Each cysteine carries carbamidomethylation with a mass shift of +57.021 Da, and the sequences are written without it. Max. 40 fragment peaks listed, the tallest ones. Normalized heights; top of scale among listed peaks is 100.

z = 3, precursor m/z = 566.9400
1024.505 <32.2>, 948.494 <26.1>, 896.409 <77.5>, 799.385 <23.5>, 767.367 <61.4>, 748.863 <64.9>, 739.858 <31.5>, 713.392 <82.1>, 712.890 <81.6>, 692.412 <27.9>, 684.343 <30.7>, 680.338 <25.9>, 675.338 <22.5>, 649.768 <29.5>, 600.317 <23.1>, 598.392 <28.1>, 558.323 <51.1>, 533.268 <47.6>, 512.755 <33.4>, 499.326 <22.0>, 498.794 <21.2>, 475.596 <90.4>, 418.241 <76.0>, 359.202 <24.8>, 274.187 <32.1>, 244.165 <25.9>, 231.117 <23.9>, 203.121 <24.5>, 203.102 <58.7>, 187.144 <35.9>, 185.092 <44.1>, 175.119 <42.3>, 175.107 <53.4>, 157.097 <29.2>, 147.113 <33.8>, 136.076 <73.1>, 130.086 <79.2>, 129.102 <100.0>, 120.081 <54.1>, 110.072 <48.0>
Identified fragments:
175.119	y1 +R
274.187	y2 +V
418.241	y4 +GS
533.268	y5 +D
680.338	y6 +F
767.367	y7 +S
896.409	y8 +E
1024.505	y9 +K
512.755	y9^2+
684.343	y12^2+ +ETL
748.863	y13^2+ +E
799.385	y14^2+ +T
203.102	b2 +TT
675.338	y12-18^2+
739.858	y13-18^2+
185.092	b2-18
175.107	a2
120.081	F immonium
Potential peptides:
1. TTEETLKESFDGSVR (prob. 90%)
Molecular formula: C71H115N19O29 | Monoisotopic mass: 1697.8108 Da | Error: -7.4 ppm | Bond coverage: 11 of 14 | Protein: Nucleolin (NCL, P19338) | Measured neutral mass: 1697.798 Da | Order taken from the database: E4-L6, G12-S13

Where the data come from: The sample was prepared from Homo sapiens. Dissociation method: HCD.